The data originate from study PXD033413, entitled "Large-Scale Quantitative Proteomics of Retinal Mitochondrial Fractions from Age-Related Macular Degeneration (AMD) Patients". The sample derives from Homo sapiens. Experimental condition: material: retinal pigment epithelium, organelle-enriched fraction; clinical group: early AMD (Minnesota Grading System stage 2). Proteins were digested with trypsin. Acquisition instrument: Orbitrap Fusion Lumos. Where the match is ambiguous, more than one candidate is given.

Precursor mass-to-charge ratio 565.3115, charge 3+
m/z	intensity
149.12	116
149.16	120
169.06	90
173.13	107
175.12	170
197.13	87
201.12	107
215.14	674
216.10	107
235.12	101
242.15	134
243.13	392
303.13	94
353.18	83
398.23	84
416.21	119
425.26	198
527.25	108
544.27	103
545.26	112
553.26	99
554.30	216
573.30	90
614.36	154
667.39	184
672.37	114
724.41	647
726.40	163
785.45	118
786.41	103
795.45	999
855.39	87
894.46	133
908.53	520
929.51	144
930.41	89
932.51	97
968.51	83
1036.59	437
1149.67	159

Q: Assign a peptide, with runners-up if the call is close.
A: {"LESSQLQIAGLEHLR": "99%"}

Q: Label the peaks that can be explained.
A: y_1+ = 175.12; a_2+ = 215.14; internal-SQ = 216.10; internal-QL = 242.15; b_2+ = 243.13; internal-SSQ = 303.13; y_7++ = 398.23; internal-SSQL = 416.21; y_3+ = 425.26; b_5-H2O+ = 527.25; b_5+ = 545.26; y_4+ = 554.30; y_5+ = 667.39; y_6+ = 724.41; y_13++ = 726.40; y_7+ = 795.45; y_8+ = 908.53; y_9+ = 1036.59; y_10+ = 1149.67
Further peaks fit a co-eluting peptide: VPFLVAETPR (2+), giving b_2+ = 197.13; y_5+ = 573.30; y_6+ = 672.37; y_7+ = 785.45; y_8+ = 932.51